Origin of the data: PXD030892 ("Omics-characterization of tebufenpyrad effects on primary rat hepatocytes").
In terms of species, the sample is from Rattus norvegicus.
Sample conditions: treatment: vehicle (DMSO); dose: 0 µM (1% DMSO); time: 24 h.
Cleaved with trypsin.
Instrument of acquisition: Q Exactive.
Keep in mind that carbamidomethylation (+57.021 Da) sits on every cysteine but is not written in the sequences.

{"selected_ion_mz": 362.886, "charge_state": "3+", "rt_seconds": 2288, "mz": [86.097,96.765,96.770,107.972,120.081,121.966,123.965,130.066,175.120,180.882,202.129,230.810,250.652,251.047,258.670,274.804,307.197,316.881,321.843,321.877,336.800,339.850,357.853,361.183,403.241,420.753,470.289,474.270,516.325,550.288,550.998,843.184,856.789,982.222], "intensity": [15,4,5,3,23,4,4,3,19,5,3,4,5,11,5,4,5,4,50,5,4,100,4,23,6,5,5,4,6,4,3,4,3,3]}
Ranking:
1. FVRLPIADR 0.99
Chemical formula: C50H83N15O12; Theoretical neutral mass: 1085.6346 Da; Matched intensity: 33%; Bond coverage: 7 of 8; Measured neutral mass: 1085.636 Da; Residues whose order the peaks leave open: A7-D8
Assigned peaks: 86.097 [imm L/I] | 120.081 [imm F] | 175.120 [y(1)] | 202.129 [b(3)^2+] | 258.670 [b(4)^2+] | 307.197 [b(5)^2+] | 361.183 [y(3)] | 403.241 [b(3)] | 420.753 [y(7)^2+] | 470.289 [y(8)^2+] | 474.270 [y(4)] | 516.325 [b(4)]